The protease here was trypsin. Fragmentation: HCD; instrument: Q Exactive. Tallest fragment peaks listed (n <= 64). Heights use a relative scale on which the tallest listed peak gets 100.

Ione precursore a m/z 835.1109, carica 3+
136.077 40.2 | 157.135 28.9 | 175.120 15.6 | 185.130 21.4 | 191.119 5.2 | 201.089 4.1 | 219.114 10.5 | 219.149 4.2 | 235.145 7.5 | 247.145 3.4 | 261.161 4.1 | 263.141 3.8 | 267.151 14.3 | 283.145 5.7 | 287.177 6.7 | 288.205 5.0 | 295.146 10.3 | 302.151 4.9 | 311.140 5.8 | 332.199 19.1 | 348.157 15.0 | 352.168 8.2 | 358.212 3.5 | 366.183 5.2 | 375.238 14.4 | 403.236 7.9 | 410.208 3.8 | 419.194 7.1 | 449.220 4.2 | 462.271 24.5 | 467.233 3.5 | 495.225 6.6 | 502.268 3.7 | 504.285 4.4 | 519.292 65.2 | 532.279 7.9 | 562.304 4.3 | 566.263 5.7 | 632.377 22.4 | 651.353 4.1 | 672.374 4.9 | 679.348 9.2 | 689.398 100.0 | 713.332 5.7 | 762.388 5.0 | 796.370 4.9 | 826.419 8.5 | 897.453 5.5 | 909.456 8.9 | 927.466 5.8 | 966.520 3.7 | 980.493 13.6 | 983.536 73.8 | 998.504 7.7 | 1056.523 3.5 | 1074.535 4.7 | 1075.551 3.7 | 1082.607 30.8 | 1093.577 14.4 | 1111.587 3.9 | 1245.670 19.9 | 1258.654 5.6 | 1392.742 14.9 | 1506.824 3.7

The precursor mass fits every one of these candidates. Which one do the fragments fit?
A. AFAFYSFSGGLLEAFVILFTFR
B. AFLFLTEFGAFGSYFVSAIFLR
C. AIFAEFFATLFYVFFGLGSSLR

Answer: C
Counting the matched b and y ions gives 2 for A, 4 for B and 21 for C.

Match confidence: confident
Identified fragments:
689.398 y7+
983.536 y9+
519.292 y5+
136.077 immonium Y
1082.607 y10+
157.135 a2+
462.271 y4+
632.377 y6+
185.130 b2+
1245.670 y11+
332.199 b3+
175.120 y1+
348.157 int. FAE
1392.742 y12+
1093.577 b10-H2O+
375.238 y3+
267.151 int. FF-CO
980.493 b9-H2O+
219.114 int. FA
295.146 int. FF
679.348 b6+
826.419 b7+
352.168 int. FFG
403.236 b4+
532.279 b5+
998.504 b9+
235.145 int. YV-CO
495.225 int. FAEF
311.140 int. FY
283.145 int. FY-CO
1258.654 b11+
897.453 b8+
191.119 int. FA-CO
366.183 int. FFA
288.205 y2+
672.374 y7-NH3+
504.285 a5+
219.149 int. VF-CO
261.161 int. IF
651.353 a6+
201.089 int. AE
1111.587 b10+
410.208 int. FYV
263.141 int. YV
502.268 y5-NH3+
467.233 int. FFAT
358.212 y3-NH3+
247.145 int. VF